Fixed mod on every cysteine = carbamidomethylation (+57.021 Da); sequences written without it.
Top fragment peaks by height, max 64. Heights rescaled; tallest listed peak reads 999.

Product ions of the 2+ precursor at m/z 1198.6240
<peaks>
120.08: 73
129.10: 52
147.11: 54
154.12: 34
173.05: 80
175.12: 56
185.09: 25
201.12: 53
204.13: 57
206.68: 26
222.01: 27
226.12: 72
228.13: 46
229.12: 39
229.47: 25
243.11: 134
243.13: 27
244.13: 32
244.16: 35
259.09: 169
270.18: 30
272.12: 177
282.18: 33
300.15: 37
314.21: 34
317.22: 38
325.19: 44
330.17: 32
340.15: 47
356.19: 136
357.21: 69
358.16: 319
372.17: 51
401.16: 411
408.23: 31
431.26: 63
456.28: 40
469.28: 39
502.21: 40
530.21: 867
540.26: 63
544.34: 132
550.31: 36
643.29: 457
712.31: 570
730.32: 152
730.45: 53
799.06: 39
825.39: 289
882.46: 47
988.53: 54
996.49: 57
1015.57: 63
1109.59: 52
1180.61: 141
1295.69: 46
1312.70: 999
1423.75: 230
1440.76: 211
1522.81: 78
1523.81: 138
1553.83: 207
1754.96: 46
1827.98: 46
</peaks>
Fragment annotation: {"147.11": "y1 +K", "204.13": "y2 +G", "317.22": "y3 +L", "431.26": "y4 +N", "544.34": "y5 +L", "730.45": "y7 +SV", "988.53": "y9 +EE", "1312.70": "y12 +PQV", "1440.76": "y13 +Q", "1553.83": "y14 +L", "173.05": "b1 +[Carbamyl]-E", "272.12": "b2 +V", "401.16": "b3 +E", "530.21": "b4 +E", "643.29": "b5 +I", "730.32": "b6 +S", "129.10": "y1-H2O", "1295.69": "y12-NH3", "1423.75": "y13-NH3", "712.31": "b6-H2O", "825.39": "b7-H2O", "244.13": "a2", "502.21": "a4", "201.12": "int. IS", "226.12": "int. QP", "228.13": "int. QV", "229.12": "int. VE", "243.13": "int. EI", "259.09": "int. EE", "314.21": "int. ISL", "325.19": "int. PQV", "330.17": "int. EIS", "340.15": "int. VEE-H2O", "358.16": "int. VEE", "372.17": "int. EEI"}
First choice: [Carbamyl]-EVEEISLLQPQVEESVLNLGK (prob. 0.99)
PTMs: carbamylation on the N-terminus
Error: -6.2 ppm
Protein: Nucleolar protein 56 (NOP56, O00567)
Position in protein: 21-41
Order not fixed by the main ion series: P10-V12, S15-V16

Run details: The sample originates from Homo sapiens. Sample conditions: run type: fraction series; strain: HEK293; material: cells; dose: 1 mg peptide; fraction: 01. Proteolytic enzyme: trypsin. Fragmentation: HCD.